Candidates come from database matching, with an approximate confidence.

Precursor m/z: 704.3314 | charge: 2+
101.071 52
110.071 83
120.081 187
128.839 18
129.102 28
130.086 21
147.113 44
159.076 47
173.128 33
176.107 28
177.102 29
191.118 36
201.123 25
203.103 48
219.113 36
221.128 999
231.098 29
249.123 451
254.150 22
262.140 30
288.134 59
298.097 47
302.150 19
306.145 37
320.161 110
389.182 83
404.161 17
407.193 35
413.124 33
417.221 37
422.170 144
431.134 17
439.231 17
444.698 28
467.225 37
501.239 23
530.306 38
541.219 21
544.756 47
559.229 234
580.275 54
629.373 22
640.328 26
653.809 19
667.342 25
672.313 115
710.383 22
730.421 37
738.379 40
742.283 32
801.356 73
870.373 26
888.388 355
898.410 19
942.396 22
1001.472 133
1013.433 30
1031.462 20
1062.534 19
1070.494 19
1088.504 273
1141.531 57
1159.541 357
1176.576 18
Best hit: TFASLSELHC[Carbamidomethyl]DK
Posterior probability: 0.99
PTMs: carbamidomethylation on C10
Precursor error: -1.3 ppm
Intensity explained: 87%
Measured neutral mass: 1406.648 Da
Termini: one end was not made by the enzyme
Residues the ladder does not order: none
Fragment assignments: y1 at 147.113, y2 at 262.140, y3 at 422.170, y4 at 559.229, y5 at 672.313, y6 at 801.356, y7 at 888.388, y7++ at 444.698, y8 at 1001.472, y8++ at 501.239, y9 at 1088.504, y9++ at 544.756, y10 at 1159.541, y10++ at 580.275, y11++ at 653.809, b2 at 249.123, b3 at 320.161, b4 at 407.193, y1-H2O at 129.102, y1-NH3 at 130.086, y3-H2O at 404.161, y4-H2O at 541.219, y7-H2O at 870.373, y9-H2O at 1070.494, y10-H2O at 1141.531, b3-H2O at 302.150, b4-H2O at 389.182, a2 at 221.128, internal AS at 159.076, internal SL-CO at 173.128, internal FA-CO at 191.118, internal SL at 201.123, internal FA at 219.113, internal FAS-H2O at 288.134, internal HC[Carbamidomethyl] at 298.097, internal FAS at 306.145, internal HC[Carbamidomethyl]D at 413.124, internal SELH at 467.225, imm(H) at 110.071, imm(F) at 120.081

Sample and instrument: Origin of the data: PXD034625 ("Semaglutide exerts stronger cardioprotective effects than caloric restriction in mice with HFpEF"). The sample derives from Mus musculus. Sample conditions: material: blood plasma. Protein digestion was performed with trypsin. The spectra were recorded with HCD fragmentation.